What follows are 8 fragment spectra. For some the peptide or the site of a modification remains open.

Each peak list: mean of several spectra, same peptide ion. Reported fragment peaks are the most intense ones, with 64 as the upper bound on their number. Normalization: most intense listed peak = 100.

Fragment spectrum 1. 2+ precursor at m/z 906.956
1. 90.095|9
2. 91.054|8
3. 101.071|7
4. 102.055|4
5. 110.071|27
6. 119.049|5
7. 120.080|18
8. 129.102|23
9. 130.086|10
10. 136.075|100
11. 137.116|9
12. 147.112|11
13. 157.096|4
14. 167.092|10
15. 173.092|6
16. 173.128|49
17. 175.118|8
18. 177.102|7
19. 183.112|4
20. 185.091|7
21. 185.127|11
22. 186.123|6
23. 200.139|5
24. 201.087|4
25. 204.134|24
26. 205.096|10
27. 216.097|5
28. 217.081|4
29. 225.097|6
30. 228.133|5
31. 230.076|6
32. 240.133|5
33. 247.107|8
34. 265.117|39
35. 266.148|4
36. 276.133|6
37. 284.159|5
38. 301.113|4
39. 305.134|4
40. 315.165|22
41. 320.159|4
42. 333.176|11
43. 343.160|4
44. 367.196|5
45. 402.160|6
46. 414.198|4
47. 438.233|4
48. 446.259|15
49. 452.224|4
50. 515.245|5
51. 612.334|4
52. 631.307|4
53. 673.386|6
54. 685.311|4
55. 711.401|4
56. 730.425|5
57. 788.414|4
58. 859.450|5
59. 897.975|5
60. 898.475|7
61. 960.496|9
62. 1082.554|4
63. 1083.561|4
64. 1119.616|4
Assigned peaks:
102.055: imm(E)
129.102: y1-H2O
130.086: y1-NH3
136.075: imm(Y)
147.112: y1
173.092: internal-TA
173.128: a2
183.112: b2-H2O
186.123: y2-H2O
200.139: internal-NI-CO
204.134: y2
228.133: internal-NI
230.076: internal-DN
301.113: internal-ADN
315.165: y3-H2O
333.176: y3
343.160: internal-DNI
402.160: internal-TADN
414.198: internal-ADNI
446.259: y4
673.386: y6
788.414: y7
859.450: y8
960.496: y9
What it could be: {"SLYMT[+57.0215]TVTADNILEGK": 0.99}
Explained intensity: 53%

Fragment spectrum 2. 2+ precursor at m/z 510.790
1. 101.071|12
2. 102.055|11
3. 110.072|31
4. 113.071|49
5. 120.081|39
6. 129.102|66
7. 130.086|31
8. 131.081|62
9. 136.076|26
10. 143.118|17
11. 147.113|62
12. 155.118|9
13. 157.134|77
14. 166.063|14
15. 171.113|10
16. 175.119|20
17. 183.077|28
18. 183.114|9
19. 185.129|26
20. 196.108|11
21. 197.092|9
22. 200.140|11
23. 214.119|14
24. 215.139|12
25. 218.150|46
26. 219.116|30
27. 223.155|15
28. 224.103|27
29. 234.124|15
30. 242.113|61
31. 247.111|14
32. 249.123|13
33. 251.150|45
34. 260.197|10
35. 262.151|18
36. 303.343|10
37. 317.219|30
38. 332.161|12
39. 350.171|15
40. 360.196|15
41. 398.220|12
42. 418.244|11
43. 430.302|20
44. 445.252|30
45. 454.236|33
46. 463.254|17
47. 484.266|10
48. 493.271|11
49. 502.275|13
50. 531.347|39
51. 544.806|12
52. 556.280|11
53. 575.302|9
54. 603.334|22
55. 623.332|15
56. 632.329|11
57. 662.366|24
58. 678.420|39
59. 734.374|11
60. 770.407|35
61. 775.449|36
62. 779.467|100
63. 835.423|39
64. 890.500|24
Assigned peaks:
101.071: imm(Q)
120.081: imm(F)
129.102: y1-H2O
130.086: y1-NH3
147.113: y1
200.140: y2-H2O
214.119: a2
218.150: y2
224.103: b2-H2O
242.113: b2
317.219: y3
332.161: internal-TFT-H2O
350.171: internal-TFT
430.302: y4
463.254: internal-TFTL
502.275: precursor-NH3^2
531.347: y5
678.420: y6
779.467: y7
890.500: y8-NH3
What it could be: {"[+42.0106]-AQTFTLVAK": 0.99}
Explained intensity: 42%

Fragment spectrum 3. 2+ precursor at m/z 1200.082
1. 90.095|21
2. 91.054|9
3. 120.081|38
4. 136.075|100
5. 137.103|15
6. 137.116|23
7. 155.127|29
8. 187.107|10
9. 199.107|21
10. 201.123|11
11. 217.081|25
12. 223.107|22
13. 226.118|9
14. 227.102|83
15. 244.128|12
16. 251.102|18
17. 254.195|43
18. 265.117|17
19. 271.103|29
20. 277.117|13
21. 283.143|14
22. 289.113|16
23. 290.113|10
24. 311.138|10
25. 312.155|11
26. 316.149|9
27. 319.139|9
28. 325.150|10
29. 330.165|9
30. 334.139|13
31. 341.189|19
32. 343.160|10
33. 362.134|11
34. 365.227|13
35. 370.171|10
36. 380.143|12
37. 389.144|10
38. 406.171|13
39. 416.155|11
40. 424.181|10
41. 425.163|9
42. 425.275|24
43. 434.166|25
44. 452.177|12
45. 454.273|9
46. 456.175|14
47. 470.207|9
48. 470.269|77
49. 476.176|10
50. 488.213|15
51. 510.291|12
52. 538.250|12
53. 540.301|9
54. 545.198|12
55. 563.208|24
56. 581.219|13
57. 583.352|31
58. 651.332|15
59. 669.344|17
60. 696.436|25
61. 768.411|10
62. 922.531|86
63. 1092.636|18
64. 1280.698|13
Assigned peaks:
120.081: imm(F)
136.075: imm(Y)
137.116: y1-H2O
155.127: y1
187.107: b2
199.107: internal-PE-CO
201.123: internal-IS
217.081: internal-SE
223.107: internal-SY-CO
226.118: b3-H2O
227.102: internal-PE
244.128: b3
251.102: internal-SY
254.195: y2
277.117: internal-FE
283.143: b4-H2O
289.113: internal-SGGS
311.138: internal-YF
312.155: internal-ISE-H2O
316.149: internal-SEV
330.165: internal-ISE
334.139: internal-FEG
362.134: internal-SYE-H2O
365.227: y3-H2O
370.171: b5-H2O
380.143: internal-SYE
456.175: internal-YEY
470.269: y4
540.301: internal-PELIS
583.352: y5
669.344: internal-PELISE
696.436: y6
922.531: y8
1092.636: y10
1280.698: y12
What it could be: {"VSGGSYEYFEGMGLPELISEVK[+8.0142]": 0.90}
Explained intensity: 69%

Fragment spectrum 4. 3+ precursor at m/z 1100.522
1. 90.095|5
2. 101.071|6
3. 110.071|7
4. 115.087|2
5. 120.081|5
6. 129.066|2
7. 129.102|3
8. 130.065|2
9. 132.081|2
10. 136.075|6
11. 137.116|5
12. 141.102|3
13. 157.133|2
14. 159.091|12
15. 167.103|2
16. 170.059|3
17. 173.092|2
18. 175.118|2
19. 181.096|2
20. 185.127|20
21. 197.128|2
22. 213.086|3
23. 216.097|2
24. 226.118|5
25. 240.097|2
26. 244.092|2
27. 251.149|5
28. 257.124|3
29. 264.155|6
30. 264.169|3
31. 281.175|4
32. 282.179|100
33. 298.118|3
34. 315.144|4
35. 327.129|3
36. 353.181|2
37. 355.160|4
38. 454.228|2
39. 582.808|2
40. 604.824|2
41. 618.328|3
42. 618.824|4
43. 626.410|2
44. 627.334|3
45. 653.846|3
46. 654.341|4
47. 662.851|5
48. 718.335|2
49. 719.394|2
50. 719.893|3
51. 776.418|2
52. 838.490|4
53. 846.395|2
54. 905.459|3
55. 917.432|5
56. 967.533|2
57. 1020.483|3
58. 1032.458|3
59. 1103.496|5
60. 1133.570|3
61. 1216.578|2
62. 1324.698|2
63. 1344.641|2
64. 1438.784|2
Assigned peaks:
101.071: imm(Q)
120.081: imm(F)
159.091: imm(W)
216.097: y1-NH3
What it could be: {"[+58.0055]-IVMPPK[+58.0055]PDENTAALWQQLADAQSSFDPR[+58.0055]": 0.60}

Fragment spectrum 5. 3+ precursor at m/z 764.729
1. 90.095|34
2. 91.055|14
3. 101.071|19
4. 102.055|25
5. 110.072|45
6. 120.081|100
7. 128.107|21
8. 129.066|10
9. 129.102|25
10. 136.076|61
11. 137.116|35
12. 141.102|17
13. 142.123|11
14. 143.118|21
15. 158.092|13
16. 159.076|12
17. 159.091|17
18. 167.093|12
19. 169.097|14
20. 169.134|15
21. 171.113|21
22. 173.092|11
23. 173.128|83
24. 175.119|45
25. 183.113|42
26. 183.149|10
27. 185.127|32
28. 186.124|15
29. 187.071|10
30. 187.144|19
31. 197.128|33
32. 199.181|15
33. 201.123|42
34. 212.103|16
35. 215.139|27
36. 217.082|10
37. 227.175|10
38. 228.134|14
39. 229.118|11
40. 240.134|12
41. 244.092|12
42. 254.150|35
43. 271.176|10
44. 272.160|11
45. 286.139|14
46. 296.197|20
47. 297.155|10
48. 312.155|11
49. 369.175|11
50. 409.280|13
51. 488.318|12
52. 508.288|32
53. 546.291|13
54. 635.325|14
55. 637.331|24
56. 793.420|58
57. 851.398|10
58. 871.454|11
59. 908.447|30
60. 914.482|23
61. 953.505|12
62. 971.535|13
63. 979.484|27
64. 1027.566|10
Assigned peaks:
102.055: imm(E)
136.076: imm(Y)
158.092: y1-NH3
175.119: y1
244.092: internal-ADG
254.150: internal-TAV-H2O
271.176: y2-NH3
272.160: internal-TAV
286.139: internal-AVD
312.155: b3-H2O
508.288: y4
637.331: y5
793.420: y7
871.454: b9
908.447: y8
979.484: y9
What it could be: {"[+58.0055]-VTAVDAKGATVELADGVEGYLR": 0.90}
Explained intensity: 29%

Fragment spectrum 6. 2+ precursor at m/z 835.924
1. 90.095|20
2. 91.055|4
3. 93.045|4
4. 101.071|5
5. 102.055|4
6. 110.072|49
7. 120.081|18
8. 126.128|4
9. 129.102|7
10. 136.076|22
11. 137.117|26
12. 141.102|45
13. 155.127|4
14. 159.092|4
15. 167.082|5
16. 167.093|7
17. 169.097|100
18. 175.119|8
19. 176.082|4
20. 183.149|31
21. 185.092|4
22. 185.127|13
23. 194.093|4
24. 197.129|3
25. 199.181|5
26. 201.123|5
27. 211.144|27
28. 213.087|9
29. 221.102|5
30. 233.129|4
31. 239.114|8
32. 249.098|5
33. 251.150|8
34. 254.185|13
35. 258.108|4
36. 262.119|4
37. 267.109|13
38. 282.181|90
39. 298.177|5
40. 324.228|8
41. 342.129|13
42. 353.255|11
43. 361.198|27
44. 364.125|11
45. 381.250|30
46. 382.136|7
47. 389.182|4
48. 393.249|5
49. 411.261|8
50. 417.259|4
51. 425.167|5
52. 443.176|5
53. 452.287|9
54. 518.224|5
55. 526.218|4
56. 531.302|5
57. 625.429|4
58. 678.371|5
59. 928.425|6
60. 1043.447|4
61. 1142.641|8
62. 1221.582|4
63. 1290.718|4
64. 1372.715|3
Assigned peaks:
101.071: imm(Q)
102.055: imm(E)
110.072: imm(H)
120.081: imm(F)
136.076: imm(Y)
185.127: y1
239.114: a2
249.098: b2-H2O
267.109: b2
364.125: b3-H2O
381.250: y3-H2O
382.136: b3
389.182: internal-PYQ
518.224: internal-PYQE
625.429: y5
1142.641: y9
What it could be: {"HEDFPYQEILLTR[+10.0083]": 0.90}
Explained intensity: 26%

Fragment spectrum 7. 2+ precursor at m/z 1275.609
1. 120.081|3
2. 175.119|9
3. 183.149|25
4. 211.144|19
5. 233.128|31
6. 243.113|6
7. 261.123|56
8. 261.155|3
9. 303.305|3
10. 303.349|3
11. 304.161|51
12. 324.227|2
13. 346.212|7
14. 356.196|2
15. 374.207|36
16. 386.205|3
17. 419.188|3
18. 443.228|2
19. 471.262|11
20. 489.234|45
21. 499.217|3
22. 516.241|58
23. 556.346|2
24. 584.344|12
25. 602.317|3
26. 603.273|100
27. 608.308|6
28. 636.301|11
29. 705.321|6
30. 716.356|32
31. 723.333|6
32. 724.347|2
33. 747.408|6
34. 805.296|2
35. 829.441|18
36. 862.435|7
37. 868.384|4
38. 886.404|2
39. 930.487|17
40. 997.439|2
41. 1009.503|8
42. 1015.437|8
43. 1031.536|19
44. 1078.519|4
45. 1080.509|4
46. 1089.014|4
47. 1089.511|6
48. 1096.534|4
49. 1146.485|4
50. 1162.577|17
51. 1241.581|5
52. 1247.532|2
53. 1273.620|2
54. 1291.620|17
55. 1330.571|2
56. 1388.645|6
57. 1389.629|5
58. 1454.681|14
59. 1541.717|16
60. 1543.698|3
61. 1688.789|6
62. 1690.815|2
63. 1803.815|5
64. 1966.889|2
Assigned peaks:
120.081: imm(F)
175.119: y1
183.149: internal-LP-CO
211.144: internal-LP
233.128: a2
243.113: b2-H2O
261.123: b2
261.155: internal-FL
304.161: y2
324.227: internal-LPI
346.212: a3
356.196: b3-H2O
374.207: b3
419.188: y3
471.262: b4
489.234: internal-PIYD
499.217: y4-NH3
516.241: y4
556.346: a5
584.344: b5
603.273: y5
636.301: internal-PIYDF
716.356: y6
723.333: internal-PIYDFS
724.347: internal-PIYDFS M+1
747.408: b6
829.441: y7
862.435: b7
930.487: y8
1009.503: b8
1031.536: y9
1078.519: b9-H2O
1089.014: y18^2
1089.511: y18^2 M+1
1096.534: b9
1162.577: y10
1241.581: b10-H2O
1273.620: y11-H2O
1291.620: y11
1388.645: b11
1389.629: b11 M+1
1454.681: y12
1541.717: y13
1688.789: y14
1803.815: y15
1966.889: y16
What it could be: {"[+42.0106]-AFLPIYDFSYEMTTLLSPDER": 0.99}
Explained intensity: 92%

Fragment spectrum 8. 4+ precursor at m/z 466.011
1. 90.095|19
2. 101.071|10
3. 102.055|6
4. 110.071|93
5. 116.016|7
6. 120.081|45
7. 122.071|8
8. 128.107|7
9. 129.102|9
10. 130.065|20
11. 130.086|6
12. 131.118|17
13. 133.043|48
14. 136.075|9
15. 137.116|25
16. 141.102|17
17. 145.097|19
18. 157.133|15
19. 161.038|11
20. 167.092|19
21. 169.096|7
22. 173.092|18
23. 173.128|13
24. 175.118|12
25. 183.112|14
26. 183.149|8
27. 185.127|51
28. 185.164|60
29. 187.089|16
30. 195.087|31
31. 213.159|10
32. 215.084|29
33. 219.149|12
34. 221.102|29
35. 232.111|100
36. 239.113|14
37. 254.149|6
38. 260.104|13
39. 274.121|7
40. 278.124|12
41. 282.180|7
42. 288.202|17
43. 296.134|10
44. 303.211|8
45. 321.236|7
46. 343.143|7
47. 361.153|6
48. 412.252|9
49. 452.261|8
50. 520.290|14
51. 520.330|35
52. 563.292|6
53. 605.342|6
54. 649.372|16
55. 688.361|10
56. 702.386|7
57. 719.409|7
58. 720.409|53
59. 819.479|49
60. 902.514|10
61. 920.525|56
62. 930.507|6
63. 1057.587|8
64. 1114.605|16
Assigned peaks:
101.071: imm(Q)
102.055: imm(E)
110.071: imm(H)
133.043: imm(C(cam))
175.118: y1
185.164: a2
213.159: b2
What it could be: {"VLC[+57.0215]VTALGHTVAEAQK[+8.0142]R": 0.60}

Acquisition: The biological material was derived from Escherichia coli. Fragmentation was done with HCD.